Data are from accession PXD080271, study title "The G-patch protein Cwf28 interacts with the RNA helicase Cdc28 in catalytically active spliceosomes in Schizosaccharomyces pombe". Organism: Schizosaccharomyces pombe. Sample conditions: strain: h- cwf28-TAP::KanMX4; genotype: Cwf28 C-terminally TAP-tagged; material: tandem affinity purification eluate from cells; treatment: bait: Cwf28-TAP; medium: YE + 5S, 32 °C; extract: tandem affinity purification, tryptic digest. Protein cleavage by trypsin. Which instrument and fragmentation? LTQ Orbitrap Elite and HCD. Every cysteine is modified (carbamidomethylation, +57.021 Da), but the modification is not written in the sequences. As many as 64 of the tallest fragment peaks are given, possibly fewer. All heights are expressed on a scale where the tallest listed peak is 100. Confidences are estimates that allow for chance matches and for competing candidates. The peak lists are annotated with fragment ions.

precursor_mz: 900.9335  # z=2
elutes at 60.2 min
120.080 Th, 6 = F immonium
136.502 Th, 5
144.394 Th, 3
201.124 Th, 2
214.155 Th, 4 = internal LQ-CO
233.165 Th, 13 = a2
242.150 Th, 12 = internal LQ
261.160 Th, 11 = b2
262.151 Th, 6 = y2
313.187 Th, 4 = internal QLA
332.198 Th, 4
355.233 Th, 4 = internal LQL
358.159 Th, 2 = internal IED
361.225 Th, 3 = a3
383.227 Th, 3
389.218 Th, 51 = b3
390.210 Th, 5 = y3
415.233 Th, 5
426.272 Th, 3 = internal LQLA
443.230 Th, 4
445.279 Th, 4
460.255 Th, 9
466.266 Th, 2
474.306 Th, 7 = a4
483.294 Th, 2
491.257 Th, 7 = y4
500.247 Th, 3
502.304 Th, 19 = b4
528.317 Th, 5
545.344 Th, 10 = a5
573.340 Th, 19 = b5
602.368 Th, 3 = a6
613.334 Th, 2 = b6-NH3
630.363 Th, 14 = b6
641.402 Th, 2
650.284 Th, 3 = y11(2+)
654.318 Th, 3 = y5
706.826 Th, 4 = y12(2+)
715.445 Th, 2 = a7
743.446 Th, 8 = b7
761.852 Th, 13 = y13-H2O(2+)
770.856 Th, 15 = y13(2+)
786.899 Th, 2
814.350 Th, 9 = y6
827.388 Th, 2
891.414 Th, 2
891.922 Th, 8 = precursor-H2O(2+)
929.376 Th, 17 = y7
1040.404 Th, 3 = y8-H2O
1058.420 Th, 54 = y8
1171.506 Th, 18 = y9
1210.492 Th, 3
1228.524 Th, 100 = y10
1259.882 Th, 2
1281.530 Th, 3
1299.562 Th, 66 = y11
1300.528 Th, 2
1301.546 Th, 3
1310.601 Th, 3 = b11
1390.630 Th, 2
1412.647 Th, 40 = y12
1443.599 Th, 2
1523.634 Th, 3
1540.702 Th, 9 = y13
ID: FLQLAGIEDCYTQSR
Certainty: 0.99
Formula: C78H121N21O26S | Precursor mass error: +0.7 ppm | From protein: Small ribosomal subunit protein uS5 (rps2, O74892) | Taxon: Schizosaccharomyces pombe